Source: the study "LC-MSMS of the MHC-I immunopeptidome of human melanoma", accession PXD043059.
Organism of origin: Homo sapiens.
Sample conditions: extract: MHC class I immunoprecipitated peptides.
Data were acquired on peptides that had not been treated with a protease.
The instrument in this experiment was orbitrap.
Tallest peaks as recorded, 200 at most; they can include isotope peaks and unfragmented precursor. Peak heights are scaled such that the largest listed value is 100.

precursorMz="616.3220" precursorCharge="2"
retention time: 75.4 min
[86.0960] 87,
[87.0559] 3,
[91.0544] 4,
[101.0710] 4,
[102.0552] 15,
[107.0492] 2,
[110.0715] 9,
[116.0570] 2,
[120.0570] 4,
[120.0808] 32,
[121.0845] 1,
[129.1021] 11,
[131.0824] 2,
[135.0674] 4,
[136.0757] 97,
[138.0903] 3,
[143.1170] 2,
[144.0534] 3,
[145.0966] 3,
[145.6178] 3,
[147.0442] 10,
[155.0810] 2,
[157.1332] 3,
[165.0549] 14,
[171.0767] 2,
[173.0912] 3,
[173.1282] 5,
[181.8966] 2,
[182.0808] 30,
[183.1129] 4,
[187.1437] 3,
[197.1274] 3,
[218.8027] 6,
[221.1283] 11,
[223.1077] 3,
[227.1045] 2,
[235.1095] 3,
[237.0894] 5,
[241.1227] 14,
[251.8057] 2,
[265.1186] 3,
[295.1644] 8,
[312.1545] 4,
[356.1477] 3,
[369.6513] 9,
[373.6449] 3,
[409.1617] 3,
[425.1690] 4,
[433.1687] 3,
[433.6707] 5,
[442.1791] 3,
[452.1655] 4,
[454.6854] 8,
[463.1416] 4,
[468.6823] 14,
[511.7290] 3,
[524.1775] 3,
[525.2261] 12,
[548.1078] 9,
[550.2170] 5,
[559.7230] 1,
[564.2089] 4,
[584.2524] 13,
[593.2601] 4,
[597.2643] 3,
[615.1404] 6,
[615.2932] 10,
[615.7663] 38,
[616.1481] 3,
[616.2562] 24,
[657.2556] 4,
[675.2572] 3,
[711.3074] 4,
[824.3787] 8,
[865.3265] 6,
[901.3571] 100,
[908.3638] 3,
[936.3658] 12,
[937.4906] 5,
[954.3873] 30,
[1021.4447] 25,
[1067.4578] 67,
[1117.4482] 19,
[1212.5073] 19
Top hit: TATADHNLLLY (moderate); alternatively FFPDFGLLLY (very low)
Identified fragments, taking the likeliest candidate: 136.0757 is imm. Y | 86.0960 is imm. L/I | 182.0808 is y1+ | 110.0715 is imm. H | 824.3787 is b8+ | 295.1644 is y2+ | 937.4906 is b9+ | 711.3074 is b7+ | 597.2643 is b6+ | 87.0559 is imm. N | 145.0966 is a2+ | 173.0912 is b2+ | 155.0810 is b2-H2O+